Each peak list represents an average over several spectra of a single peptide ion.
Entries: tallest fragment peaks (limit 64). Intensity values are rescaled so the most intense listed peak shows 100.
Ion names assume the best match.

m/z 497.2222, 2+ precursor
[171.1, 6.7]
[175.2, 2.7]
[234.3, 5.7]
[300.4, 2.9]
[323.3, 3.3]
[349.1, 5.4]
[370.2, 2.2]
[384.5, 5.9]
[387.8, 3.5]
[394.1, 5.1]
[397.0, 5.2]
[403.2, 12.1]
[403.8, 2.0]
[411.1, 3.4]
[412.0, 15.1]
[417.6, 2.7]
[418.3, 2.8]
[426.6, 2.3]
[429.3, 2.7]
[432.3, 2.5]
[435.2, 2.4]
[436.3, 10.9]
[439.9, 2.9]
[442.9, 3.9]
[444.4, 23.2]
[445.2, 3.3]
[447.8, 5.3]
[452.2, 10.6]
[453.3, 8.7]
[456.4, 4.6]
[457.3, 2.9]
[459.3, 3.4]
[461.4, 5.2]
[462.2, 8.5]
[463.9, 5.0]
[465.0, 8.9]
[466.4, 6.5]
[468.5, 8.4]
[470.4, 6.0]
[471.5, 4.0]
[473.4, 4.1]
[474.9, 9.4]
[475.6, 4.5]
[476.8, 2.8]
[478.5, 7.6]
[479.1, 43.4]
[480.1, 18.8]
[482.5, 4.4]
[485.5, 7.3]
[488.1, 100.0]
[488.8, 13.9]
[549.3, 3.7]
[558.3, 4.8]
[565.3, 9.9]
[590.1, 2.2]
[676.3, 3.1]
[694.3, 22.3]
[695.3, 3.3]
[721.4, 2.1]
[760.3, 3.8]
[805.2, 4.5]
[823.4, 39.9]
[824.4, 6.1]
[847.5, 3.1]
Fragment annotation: 234.3 y2 +SK, 436.3 y4 +SD, 565.3 y5 +E, 694.3 y6 +E, 823.4 y7 +E, 171.1 b2 +GL, 429.3 b4 +EE, 558.3 b5 +E, 760.3 b7 +SD, 847.5 b8 +S, 418.3 y4-18, 676.3 y6-18, 403.2 y7-18^2, 488.1 parent-18^2, 695.3 y6+i, 824.4 y7+i
Putative IDs:
#1 GLEEESDSK - 99%
Mods: none | Elemental formula: C39H64N10O20 | Matched intensity: 43% | Bonds covered: 6 of 8

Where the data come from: The sample was prepared from Schizosaccharomyces pombe. Frag. method: CID. Expect fragment mass errors of up to 0.5 m/z.